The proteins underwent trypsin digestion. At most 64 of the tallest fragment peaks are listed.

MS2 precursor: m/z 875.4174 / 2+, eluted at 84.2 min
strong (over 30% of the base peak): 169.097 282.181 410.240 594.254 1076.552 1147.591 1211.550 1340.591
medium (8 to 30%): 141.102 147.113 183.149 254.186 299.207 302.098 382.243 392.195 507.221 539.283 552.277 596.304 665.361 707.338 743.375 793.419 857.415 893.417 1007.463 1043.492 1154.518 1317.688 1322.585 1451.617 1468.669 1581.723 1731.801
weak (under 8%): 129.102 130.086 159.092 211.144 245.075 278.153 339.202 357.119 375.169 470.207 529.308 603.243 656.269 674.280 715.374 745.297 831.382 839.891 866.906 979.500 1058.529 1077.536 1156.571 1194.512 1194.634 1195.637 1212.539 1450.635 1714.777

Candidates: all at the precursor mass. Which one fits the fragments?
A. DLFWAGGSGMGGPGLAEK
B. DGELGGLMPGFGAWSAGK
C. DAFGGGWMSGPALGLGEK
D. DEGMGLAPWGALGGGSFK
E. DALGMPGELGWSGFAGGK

D fits best.

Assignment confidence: almost certain
Peak labels:
y11 1076.552
int(LAP) 282.181
y12 1147.591
b3 302.098
y9 793.419
y6 552.277
y14 1317.688
y7 665.361
y1 147.113
y10 979.500
imm(W) 159.092
y1-H2O 129.102
int(GLAP) 339.202
b2 245.075
precursor-NH3 2+ 866.906
b7-H2O 656.269
y1-NH3 130.086
b7 674.280
b6 603.243